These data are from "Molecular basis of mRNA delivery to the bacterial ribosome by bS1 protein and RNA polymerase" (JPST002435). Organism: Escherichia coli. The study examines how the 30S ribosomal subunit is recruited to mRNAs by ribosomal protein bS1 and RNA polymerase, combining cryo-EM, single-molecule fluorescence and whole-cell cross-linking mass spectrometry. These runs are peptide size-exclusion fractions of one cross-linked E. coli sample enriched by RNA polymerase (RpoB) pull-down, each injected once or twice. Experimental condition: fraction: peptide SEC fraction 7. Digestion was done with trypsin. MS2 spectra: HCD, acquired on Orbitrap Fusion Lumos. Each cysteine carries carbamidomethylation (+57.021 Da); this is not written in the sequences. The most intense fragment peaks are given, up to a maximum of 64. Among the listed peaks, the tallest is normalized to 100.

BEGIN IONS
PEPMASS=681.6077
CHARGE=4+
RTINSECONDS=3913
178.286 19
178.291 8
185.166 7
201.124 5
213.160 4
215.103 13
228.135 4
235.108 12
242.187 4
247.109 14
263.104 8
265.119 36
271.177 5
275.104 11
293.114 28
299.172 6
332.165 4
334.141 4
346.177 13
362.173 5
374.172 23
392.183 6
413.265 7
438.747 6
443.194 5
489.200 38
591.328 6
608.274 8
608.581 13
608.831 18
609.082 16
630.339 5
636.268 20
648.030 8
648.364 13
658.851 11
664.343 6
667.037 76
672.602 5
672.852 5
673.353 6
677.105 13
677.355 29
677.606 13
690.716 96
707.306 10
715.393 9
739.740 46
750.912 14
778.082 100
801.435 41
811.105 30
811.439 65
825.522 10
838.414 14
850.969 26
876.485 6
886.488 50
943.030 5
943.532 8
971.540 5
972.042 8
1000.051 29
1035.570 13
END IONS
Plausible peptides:
* EYVDFAGGIAVTALGHCHPALVNALK [0.99]
PTMs: only the fixed ones
Elemental formula: C123H191N33O35S
Backbone bonds with an ion: 15 of 25
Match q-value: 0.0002
From protein: Acetylornithine/succinyldiaminopimelate aminotransferase (argD, Q8X4S6)
Residues: 43-68
Organism: Escherichia coli
Peak identities: {"185.166": "int LV-CO", "201.124": "int VT", "213.160": "int LV", "215.103": "int VD", "228.135": "int GGI", "235.108": "int DF-CO", "242.187": "y2-H2O", "263.104": "int DF", "265.119": "a2", "275.104": "b2-H2O", "293.114": "b2", "299.172": "int NAL", "334.141": "int DFA", "362.173": "int VDF", "374.172": "b3-H2O", "392.183": "b3", "413.265": "y8++", "489.200": "b4-H2O", "591.328": "y17+++", "608.581": "y24++++", "608.831": "y24++++ iso1", "609.082": "y24++++ iso2", "630.339": "y11++", "636.268": "b5-H2O", "648.030": "y19+++", "648.364": "y19+++ iso1", "658.851": "y12++", "667.037": "y20+++", "677.105": "parent-H2O++++", "677.355": "parent-NH3++++", "677.606": "parent-NH3++++ iso1", "690.716": "y21+++", "707.306": "b6-H2O", "715.393": "y13++", "739.740": "y22+++", "750.912": "y14++", "778.082": "y23+++", "801.435": "y15++", "811.105": "y24+++", "811.439": "y24+++ iso1", "825.522": "y8", "850.969": "y16++", "886.488": "y17++", "943.030": "y18++", "943.532": "y18++ iso1", "971.540": "y19++", "972.042": "y19++ iso1", "1000.051": "y20++", "1035.570": "y21++"}